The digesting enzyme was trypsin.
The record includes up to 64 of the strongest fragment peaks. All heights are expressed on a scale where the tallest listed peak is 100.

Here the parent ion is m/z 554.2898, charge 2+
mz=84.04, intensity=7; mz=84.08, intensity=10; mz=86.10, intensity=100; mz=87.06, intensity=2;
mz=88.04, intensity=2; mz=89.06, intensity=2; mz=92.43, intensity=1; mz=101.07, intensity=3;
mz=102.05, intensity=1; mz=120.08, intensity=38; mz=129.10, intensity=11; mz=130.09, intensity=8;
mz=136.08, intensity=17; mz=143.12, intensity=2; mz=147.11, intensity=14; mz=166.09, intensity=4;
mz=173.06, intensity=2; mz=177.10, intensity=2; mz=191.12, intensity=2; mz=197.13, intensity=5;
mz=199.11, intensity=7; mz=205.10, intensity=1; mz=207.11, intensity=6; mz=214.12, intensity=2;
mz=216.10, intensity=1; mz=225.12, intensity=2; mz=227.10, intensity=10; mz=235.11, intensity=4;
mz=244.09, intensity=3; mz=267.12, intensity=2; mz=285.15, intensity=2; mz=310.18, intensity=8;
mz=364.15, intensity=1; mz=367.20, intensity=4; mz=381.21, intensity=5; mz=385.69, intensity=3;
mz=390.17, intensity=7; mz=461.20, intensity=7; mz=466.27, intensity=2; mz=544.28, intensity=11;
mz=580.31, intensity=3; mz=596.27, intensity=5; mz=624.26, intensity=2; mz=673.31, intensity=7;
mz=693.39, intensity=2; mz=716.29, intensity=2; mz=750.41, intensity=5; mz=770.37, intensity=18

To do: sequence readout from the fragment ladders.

Charge 2+ and m/z 554.2898 put the neutral mass of the precursor at 1106.565 Da.

y ions: C-terminus first, starting mass water plus a proton (19.018):
y1 147.11: +128.09 = K
y2 310.18: +163.07 = Y
y3 381.21: +71.03 = A
y4 544.28: +163.07 = Y
y5 673.31: +129.03 = E
y6 770.37: +97.06 = P
Between the last y ion and the whole peptide (MH+): 337.20 = a gap that this step does not resolve

Partial sequence: [337.20 Da]PEYAYK.

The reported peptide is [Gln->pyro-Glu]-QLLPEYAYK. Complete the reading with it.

[Gln->pyro-Glu]-QLL weighs 337.200, for the gap of 337.20.
The peptide's calculated mass is 1106.565 Da.

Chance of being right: 99%
Assigned peaks: a1+ = 84.04, immonium K-NH3 = 84.08, immonium L/I = 86.10, immonium Q = 101.07, immonium E = 102.05, y1-H2O+ = 129.10, y1-NH3+ = 130.09, immonium Y = 136.08, y1+ = 147.11, a2+ = 197.13, int. PE-CO = 199.11, b2-H2O+ = 207.11, b2+ = 225.12, int. PE = 227.10, int. YA = 235.11, y2+ = 310.18, int. EYA = 364.15, y3+ = 381.21, y6++ = 385.69, int. PEY = 390.17, int. PEYA = 461.20, y4+ = 544.28, int. PEYAY = 624.26, y5+ = 673.31, y6+ = 770.37